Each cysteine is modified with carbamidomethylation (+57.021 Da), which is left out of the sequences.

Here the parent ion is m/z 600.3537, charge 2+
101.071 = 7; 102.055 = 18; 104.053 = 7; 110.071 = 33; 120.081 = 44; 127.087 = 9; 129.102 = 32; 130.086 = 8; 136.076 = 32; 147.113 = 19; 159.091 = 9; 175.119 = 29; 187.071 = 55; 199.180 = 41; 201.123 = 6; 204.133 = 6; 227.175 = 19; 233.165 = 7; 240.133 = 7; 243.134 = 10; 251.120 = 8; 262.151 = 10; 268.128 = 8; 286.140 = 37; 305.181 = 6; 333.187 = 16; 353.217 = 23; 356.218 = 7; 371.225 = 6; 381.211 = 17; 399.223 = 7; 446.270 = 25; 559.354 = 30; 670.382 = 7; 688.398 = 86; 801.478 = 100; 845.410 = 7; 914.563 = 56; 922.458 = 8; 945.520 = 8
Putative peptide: EGVIIEILASR (confidence 0.99)
Modifications: none; Molecular formula: C53H94N14O17; Monoisotopic mass: 1198.6921 Da; Mass error: +0.6 ppm; Share of listed intensity explained: 67%; Bond coverage: 9 of 10; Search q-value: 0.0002; Measured neutral mass: 1198.693 Da
Peak labels: 175.119: y1; 262.151: y2; 333.187: y3; 446.270: y4; 559.354: y5; 688.398: y6; 801.478: y7; 914.563: y8; 187.071: b2; 286.140: b3; 399.223: b4; 670.382: y6-H2O; 268.128: b3-H2O; 381.211: b4-H2O; 102.055: a1; 371.225: a4; 199.180: int(II-CO); 227.175: int(II); 243.134: int(IE); 356.218: int(IIE)

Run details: The sample was sourced from Homo sapiens. Conditions of this sample: material: cell lysate; extract: anti-vimentin immunoprecipitation. The digest was prepared with trypsin. Mass spectrometer: Q Exactive HF. Fragmentation method: HCD.